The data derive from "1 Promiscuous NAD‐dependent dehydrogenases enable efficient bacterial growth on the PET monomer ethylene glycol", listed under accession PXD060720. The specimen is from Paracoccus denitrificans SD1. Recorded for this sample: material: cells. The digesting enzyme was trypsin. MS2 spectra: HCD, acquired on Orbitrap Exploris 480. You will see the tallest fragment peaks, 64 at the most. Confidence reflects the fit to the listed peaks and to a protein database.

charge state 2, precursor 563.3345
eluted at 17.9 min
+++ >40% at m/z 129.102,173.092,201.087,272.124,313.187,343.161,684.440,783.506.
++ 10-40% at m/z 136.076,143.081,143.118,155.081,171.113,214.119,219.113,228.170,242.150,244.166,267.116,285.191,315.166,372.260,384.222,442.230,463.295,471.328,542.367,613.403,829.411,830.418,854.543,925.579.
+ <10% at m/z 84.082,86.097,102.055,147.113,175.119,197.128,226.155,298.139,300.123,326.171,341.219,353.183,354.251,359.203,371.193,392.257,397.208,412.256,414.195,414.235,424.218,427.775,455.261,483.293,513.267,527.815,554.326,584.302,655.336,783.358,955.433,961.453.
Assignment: AEAAVAAAVKPK
ID confidence: 0.99
Modified residues: none | Monoisotopic mass: 1124.6554 Da | Precursor mass error: -0.8 ppm | Intensity explained: 83% | Backbone bonds with an ion: 11 of 11 | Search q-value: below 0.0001 | Order taken from the database: none
Ion assignments:
  84.082 imm K-NH3
  102.055 imm E
  129.102 y1-H2O+
  143.081 internal AA
  143.118 internal AV-CO
  147.113 y1+
  171.113 internal AV
  173.092 a2+
  201.087 b2+
  214.119 internal AAA
  226.155 y2-H2O+
  228.170 internal VK
  242.150 internal AAV
  244.166 y2+
  272.124 b3+
  313.187 internal AAVA
  315.166 a4+
  343.161 b4+
  354.251 y3-H2O+
  371.193 internal EAAV
  372.260 y3+
  392.257 y8++
  414.235 a5+
  424.218 b5-H2O+
  427.775 y9++
  442.230 b5+
  463.295 y10++
  471.328 y4+
  513.267 b6+
  527.815 y11++
  542.367 y5+
  554.326 prec-H2O++
  584.302 b7+
  613.403 y6+
  655.336 b8+
  684.440 y7+
  783.506 y8+
  854.543 y9+
  925.579 y10+